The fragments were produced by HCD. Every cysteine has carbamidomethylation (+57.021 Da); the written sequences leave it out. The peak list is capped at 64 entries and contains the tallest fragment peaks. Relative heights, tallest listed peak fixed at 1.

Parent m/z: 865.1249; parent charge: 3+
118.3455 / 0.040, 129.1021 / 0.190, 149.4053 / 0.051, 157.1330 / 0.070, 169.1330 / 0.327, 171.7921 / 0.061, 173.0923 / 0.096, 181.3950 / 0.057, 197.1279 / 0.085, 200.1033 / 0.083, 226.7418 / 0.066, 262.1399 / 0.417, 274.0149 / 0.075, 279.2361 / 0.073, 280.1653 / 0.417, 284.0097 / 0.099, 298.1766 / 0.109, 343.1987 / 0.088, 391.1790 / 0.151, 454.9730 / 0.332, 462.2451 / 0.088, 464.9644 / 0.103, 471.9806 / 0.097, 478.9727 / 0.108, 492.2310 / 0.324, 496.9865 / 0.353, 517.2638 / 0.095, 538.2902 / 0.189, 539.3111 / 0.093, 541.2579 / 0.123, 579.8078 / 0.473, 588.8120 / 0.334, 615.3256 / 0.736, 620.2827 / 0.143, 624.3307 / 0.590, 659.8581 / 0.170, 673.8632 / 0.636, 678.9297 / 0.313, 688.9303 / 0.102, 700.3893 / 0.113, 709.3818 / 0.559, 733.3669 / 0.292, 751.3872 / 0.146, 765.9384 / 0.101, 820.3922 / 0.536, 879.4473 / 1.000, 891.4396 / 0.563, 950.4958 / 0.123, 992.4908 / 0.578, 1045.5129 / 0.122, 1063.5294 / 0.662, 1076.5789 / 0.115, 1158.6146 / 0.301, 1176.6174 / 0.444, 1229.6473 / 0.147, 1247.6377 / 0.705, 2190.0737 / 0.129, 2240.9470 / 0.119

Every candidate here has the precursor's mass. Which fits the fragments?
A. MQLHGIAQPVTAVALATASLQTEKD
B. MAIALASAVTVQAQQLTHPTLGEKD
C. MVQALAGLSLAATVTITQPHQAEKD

A
Per candidate, the matched b and y ions number 19 for A, 2 for B and 2 for C.

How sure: firm
Annotation: 262.1399 -> y2; 391.1790 -> y3; 492.2310 -> y4; 620.2827 -> y5; 733.3669 -> y6; 820.3922 -> y7; 891.4396 -> y8; 992.4908 -> y9; 1063.5294 -> y10; 751.3872 -> b7; 879.4473 -> b8; 538.2902 -> b10^2+; 1176.6174 -> b11; 588.8120 -> b11^2+; 1247.6377 -> b12; 624.3307 -> b12^2+; 673.8632 -> b13^2+; 709.3818 -> b14^2+; 765.9384 -> b15^2+; 1045.5129 -> y10-H2O; 1158.6146 -> b11-H2O; 579.8078 -> b11-H2O^2+; 1229.6473 -> b12-H2O; 615.3256 -> b12-H2O^2+; 700.3893 -> b14-H2O^2+; 169.1330 -> int(PV-CO); 173.0923 -> int(TA); 197.1279 -> int(PV); 200.1033 -> int(AQ); 280.1653 -> int(PVT-H2O); 298.1766 -> int(PVT); 343.1987 -> int(LQT)